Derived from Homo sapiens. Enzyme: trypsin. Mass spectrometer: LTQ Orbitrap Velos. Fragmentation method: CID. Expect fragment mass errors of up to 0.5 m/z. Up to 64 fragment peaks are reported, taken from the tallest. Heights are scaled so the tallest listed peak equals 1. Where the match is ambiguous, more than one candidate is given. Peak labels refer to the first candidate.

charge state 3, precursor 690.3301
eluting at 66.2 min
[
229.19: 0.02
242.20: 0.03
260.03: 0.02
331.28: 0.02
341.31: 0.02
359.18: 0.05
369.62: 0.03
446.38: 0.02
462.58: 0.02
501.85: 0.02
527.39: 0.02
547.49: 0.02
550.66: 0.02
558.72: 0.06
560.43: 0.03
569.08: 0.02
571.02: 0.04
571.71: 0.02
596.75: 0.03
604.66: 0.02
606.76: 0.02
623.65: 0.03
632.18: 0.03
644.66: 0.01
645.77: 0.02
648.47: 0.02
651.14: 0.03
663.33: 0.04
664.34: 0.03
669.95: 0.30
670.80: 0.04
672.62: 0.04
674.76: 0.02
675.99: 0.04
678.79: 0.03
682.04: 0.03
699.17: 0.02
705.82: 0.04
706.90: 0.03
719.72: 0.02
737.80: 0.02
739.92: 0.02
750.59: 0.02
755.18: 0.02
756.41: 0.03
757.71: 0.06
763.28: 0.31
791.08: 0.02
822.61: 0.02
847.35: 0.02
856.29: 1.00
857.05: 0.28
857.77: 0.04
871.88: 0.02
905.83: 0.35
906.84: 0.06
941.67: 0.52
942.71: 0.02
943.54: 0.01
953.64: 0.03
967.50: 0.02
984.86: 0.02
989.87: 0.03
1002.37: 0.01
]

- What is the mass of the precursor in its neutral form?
  Taking the proton mass 1.00728 off the m/z and then multiplying by 3 gives 2067.968 Da.

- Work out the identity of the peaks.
  763.28 y12++ | 856.29 y13++ | 905.83 y14++ | 984.86 y16++ | 359.18 b4 | 242.20 b3-H2O

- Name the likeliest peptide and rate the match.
  1. TSAVWNFFYTDPQHISR: 99%

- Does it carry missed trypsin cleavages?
  There are none.

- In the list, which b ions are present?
  b4.

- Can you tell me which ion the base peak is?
  The peak at m/z 856.29 belongs to y13++, i.e. the last 13 residues (WNFFYTDPQHISR), charge 2+.